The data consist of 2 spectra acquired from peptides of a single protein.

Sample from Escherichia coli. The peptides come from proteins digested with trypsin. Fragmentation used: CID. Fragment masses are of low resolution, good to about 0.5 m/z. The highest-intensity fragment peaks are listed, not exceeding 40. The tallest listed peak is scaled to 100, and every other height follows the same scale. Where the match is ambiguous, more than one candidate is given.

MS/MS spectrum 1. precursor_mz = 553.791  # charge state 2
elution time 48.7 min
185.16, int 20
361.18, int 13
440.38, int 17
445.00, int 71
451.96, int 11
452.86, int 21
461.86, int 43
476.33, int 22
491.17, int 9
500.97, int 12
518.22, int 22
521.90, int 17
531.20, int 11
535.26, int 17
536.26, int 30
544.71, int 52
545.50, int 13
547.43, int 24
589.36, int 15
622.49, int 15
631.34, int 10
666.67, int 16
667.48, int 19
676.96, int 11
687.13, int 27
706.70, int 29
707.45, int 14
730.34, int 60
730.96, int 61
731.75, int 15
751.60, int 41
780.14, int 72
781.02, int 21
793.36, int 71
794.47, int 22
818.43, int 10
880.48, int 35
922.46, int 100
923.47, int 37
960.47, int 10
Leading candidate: ALEGM(+15.99)LDTLK (99%)
Peak identities:
  922.46 y8
  793.36 y7
  544.71 precursor-18^2
  461.86 y8^2
  923.47 y8 iso1
  476.33 y4
  518.22 b5
  794.47 y7 iso1
  452.86 y8-18^2
  185.16 b2
  589.36 y5
  361.18 y3
  631.34 b6
  960.47 b9

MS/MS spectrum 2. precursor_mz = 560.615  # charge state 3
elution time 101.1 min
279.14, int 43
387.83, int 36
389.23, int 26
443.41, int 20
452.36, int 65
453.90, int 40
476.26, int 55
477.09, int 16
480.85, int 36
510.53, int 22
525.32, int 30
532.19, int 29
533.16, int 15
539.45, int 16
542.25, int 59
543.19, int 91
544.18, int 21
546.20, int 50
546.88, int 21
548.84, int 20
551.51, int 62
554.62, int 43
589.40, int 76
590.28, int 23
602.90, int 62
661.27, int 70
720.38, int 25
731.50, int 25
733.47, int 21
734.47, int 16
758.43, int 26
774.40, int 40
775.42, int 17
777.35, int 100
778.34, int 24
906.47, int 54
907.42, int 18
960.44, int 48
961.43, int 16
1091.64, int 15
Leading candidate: AFEQNALEGMLDTLK (99%)
Peak identities:
  777.35 y7
  589.40 y5
  661.27 b6
  452.36 b8^2
  602.90 b11^2 or y11^2
  476.26 y4
  906.47 y8
  546.20 b10^2 or y10^2
  960.44 b9
  554.62 precursor-18^3
  453.90 y8^2
  774.40 b7
  387.83 b7^2
  480.85 b9^2
  389.23 y7^2
  758.43 b14-18^2
  731.50 y13^2
  720.38 y6
  778.34 y7 iso1
  510.53 y9^2
  443.41 b8-18^2
  907.42 y8 iso1
  775.42 b7 iso1
  477.09 y4 iso1
  961.43 b9 iso1

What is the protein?
Malate dehydrogenase (mdh, P61891).

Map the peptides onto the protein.
AFEQNALEGMLDTLK (286-300), ALEGMLDTLK (291-300).

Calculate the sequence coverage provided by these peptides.
Coverage by residue: 15 of 312 (5%).